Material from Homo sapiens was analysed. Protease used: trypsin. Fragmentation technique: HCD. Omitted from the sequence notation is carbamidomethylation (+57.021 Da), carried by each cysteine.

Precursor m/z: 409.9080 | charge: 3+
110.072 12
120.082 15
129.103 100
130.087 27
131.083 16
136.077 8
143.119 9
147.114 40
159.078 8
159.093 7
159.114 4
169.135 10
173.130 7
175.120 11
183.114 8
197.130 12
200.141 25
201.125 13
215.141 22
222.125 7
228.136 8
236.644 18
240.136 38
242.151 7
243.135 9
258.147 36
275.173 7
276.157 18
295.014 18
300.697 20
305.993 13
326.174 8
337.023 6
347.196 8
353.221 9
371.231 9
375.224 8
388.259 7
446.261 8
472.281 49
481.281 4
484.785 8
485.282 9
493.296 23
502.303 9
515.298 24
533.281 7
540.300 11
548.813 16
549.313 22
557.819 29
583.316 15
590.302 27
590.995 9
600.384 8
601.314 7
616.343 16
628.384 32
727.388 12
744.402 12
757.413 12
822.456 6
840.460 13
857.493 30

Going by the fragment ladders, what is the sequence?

With m/z 409.9080 and charge 3+, the precursor has a neutral mass of 1226.702 Da.

y ions read from the C-terminal end; the starting point is water plus a proton (19.018):
y1 147.114: +128.096 = K
y2 275.173: +128.059 = Q
y3 388.259: +113.086 = L/I
y4 502.303: +114.044 = N
y5 616.343: +114.040 = N
y6 744.402: +128.059 = Q
y7 857.493: +113.091 = L/I
Last y ion to MH+: 370.22 = an unassigned stretch

Starting from a proton (1.007), the b series reads from the N-terminus:
b2 243.135: +242.128 = perhaps E + L/I, or K + N (order unknown)
b3 371.231: +128.096 = K
b 840.460: +469.229 = an unassigned stretch
Going from the last b ion to the whole peptide (MH+ minus water): 369.24 = an unassigned stretch

The steps fix [gap 242.128]KLQNNLQK, where a mass stands for residues that they leave open. Read L as L or I.

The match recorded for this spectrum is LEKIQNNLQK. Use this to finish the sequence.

242.128 Da is LE, whose residues add up to 242.127.
Calculated mass 1226.698 Da; observed 1226.702 Da.

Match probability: 99%
Explained peaks: 129.103 y1-18 | 147.114 y1 | 258.147 y2-17 | 857.493 y7 | 557.819 y9^2 | 130.087 y1-17 | 493.296 y8^2 | 215.141 a2 | 549.313 y9-17^2 | 616.343 y5 | 548.813 y9-18^2 | 840.460 b7 | 744.402 y6 | 727.388 y6-17 | 502.303 y4 | 371.231 b3 | 485.282 y4-17 | 353.221 b3-18 | 243.135 b2 | 484.785 y8-17^2 | 275.173 y2 | 388.259 y3 | 822.456 b7-18